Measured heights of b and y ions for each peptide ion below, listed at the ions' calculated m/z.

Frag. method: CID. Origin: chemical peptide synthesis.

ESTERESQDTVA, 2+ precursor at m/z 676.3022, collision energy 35
631.778  100 b11(2+)
582.244  32 b10(2+)
1163.481  7 b10
603.273  5 b5
620.289  4 y6
947.406  4 b8
1062.433  4 b9
568.265  3 y10(2+)
611.781  3 y11(2+)
732.316  3 b6
819.348  1 b7

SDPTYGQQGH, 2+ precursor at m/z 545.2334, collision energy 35
444.204  100 y8(2+)
526.237  11 y5
689.300  5 y6
564.230  4 b5
887.401  4 y8
203.066  1 b2
401.167  1 b4
469.215  1 y4

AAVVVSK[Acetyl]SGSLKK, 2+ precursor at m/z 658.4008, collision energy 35
876.515  100 y8
975.583  80 y9
537.830  46 y10(2+)
587.364  40 y11(2+)
619.377  31 y6
341.218  27 b4
1074.652  27 y10
789.483  25 y7
242.150  24 b3
488.295  16 y9(2+)
532.345  14 y5
440.287  9 b5
622.882  8 y12(2+)
438.761  6 y8(2+)
395.245  5 y7(2+)
475.324  5 y4
275.208  4 y2
841.478  4 b9
388.292  3 y3
527.319  3 b6
697.424  3 b7
784.456  3 b8
928.510  3 b10
1041.594  3 b11
1169.689  3 b12
1173.720  3 y11

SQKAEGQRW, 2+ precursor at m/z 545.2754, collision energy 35
746.358  100 y6
437.730  85 y7(2+)
675.321  46 y5
874.453  41 y7
216.098  24 b2
415.230  24 b4
443.230  20 b8(2+)
344.193  15 b3
361.198  10 y2
489.257  5 y3
729.353  4 b7
501.759  3 y8(2+)
601.294  2 b6
885.454  2 b8

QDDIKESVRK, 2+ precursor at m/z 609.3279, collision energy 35
600.299  100 b5
545.299  28 y9(2+)
536.275  26 b9(2+)
487.785  19 y8(2+)
430.272  11 y7(2+)
489.314  11 y4
618.357  6 y5
746.452  6 y6
859.536  6 y7
1089.590  6 y9
359.120  4 b3
974.563  4 y8
1071.543  4 b9
472.204  2 b4

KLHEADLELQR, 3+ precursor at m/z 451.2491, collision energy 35
416.262  100 y3
545.304  74 y4
404.222  56 b7(2+)
468.743  45 b8(2+)
347.680  39 b6(2+)
303.178  30 y2
658.388  24 y5
694.352  16 b6
290.166  14 b5(2+)
525.285  14 b9(2+)
773.415  13 y6
329.698  11 y5(2+)
612.323  11 y10(2+)
175.119  9 y1
379.245  9 b3
807.436  8 b7
589.314  7 b10(2+)
208.634  6 y3(2+)
555.781  6 y9(2+)
579.325  5 b5
936.479  5 b8
508.288  4 b4
254.648  3 b4(2+)
242.186  2 b2
387.211  2 y6(2+)
844.452  2 y7
487.251  1 y8(2+)

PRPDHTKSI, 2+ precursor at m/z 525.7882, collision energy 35
416.725  100 b7(2+)
460.241  46 b8(2+)
466.241  44 b4
585.336  27 y5
603.300  27 b5
254.161  25 b2
704.347  19 b6
797.415  19 y7
448.277  15 y4
352.677  12 b6(2+)
347.229  10 y3
477.262  8 y8(2+)
832.442  6 b7
219.134  2 y2
399.211  2 y7(2+)

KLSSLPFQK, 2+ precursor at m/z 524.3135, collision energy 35
806.441  100 y7
919.525  81 y8
901.514  41 b8
519.293  23 y4
773.456  22 b7
632.377  21 y5
719.409  18 y6
242.186  14 b2
416.250  8 b4
529.334  8 b5
275.171  5 y2
451.261  5 b8(2+)
460.266  5 y8(2+)
626.387  5 b6
403.724  4 y7(2+)
422.240  4 y3
313.697  3 b6(2+)
329.218  3 b3
387.231  3 b7(2+)

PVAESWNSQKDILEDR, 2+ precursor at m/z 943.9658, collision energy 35
845.905  100 y14(2+)
895.439  59 y15(2+)
888.479  49 y7
645.357  46 y5
760.384  44 y6
1217.612  41 y10
1103.569  33 y9
1712.813  31 b15
745.865  28 y12(2+)
1242.575  28 b11
1403.691  28 y11
1490.723  28 y12
1355.659  26 b12
810.387  23 y13(2+)
532.273  21 y4
702.349  15 y11(2+)
1127.548  15 b10
397.208  13 b4
419.188  13 y3
871.394  13 b8
1016.537  13 y8
1597.786  13 b14
484.240  10 b5
999.453  10 b9
670.320  8 b6
784.362  8 b7
799.396  8 b14(2+)
290.146  5 y2
621.791  5 b11(2+)
734.875  5 b13(2+)
856.910  5 b15(2+)
1468.743  5 b13
508.772  3 y8(2+)
552.288  3 y9(2+)